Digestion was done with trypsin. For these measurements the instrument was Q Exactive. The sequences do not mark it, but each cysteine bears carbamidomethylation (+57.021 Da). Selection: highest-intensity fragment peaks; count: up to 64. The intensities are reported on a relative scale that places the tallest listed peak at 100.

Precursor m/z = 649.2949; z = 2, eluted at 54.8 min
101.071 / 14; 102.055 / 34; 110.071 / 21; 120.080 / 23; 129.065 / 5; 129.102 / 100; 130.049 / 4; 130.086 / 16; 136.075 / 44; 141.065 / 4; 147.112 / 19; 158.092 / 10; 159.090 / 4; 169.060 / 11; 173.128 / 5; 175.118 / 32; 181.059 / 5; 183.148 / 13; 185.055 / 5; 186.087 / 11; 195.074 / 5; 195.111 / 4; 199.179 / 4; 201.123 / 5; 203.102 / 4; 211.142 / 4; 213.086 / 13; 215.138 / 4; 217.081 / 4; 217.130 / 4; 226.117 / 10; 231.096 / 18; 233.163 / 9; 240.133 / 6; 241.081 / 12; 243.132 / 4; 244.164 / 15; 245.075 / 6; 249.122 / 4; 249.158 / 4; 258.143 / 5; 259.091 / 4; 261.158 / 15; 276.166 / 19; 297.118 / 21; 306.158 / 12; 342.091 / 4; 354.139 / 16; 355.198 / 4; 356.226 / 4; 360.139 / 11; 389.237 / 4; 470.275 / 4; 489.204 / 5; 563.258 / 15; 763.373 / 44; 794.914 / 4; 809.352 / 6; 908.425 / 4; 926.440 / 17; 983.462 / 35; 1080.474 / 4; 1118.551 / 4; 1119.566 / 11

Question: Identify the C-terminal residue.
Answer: It is arginine (R).

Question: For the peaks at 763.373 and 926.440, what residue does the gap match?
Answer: With a residue mass of 163.063, tyrosine (Y) matches the gap of 163.067.

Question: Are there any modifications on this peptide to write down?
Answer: No modification to report.

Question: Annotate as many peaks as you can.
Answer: y1 at 175.118, y2 at 306.158, y5 at 563.258, y7 at 763.373, y8 at 926.440, y9 at 983.462, y1-17 at 158.092, y4-17 at 489.204, y8-18 at 908.425, b2-18 at 169.060, b3-18 at 297.118, b4-18 at 354.139, a1 at 102.055, ISG-18 internal at 240.133, ISG internal at 258.143, imm Q at 101.071, imm Y at 136.075

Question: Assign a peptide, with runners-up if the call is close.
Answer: EGQGYISGAEMR [near certain]